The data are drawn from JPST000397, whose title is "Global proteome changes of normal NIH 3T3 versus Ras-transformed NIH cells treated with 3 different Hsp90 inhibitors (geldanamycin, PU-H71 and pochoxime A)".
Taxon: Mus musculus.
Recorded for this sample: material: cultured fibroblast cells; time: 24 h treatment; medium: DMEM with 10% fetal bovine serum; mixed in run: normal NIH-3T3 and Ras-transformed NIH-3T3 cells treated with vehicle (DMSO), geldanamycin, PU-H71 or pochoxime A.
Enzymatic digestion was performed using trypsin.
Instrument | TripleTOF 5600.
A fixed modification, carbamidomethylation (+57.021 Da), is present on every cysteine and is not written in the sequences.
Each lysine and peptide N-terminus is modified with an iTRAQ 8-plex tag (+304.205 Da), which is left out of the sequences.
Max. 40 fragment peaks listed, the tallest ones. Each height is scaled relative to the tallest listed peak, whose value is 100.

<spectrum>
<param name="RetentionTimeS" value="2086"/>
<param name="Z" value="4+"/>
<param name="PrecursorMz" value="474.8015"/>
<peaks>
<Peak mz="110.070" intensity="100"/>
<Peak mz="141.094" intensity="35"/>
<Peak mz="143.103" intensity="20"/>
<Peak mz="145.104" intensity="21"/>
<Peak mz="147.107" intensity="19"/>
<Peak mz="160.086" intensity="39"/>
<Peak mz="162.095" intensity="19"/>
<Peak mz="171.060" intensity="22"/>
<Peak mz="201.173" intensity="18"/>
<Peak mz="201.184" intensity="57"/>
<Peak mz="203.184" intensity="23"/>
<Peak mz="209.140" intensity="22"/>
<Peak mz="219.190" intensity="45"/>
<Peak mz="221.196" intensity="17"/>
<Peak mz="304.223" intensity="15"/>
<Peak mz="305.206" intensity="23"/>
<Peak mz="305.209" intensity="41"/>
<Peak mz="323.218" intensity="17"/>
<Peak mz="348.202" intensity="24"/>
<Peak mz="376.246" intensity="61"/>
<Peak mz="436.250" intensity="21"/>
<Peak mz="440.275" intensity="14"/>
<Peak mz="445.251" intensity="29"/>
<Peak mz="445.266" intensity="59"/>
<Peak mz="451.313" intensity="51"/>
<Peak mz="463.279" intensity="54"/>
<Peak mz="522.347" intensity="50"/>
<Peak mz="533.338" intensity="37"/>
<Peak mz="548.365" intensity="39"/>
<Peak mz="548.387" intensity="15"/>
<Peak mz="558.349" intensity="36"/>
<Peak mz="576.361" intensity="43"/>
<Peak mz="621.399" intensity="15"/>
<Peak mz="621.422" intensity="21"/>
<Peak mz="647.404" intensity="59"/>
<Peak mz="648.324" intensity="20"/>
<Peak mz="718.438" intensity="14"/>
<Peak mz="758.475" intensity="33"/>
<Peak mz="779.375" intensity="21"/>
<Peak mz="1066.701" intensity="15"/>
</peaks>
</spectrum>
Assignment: ASLAALPPLHVAK - confident
Mods: only the fixed ones
Formula: C74[13C]14H150N22[15N]2O21
Precursor mass error: -2.6 ppm
Intensity explained: 59%
Bond coverage: 10 of 12
Source protein: Dynactin subunit 1 (Dctn1, O08788)
Location: 1121-1133
Organism: Mus musculus
Precursor neutral mass: 1895.177 Da
Labelled peaks:
451.313	y1 +K
522.347	y2 +A
621.422	y3 +V
758.475	y4 +H
533.338	y7 2+ +PPL
376.246	b1 +A
463.279	b2 +S
576.361	b3 +L
647.404	b4 +A
718.438	b5 +A
445.266	b2-H2O
558.349	b3-H2O
548.365	a3
348.202	int PLH
445.251	int PPLH
110.070	imm(H)
305.209	whole tag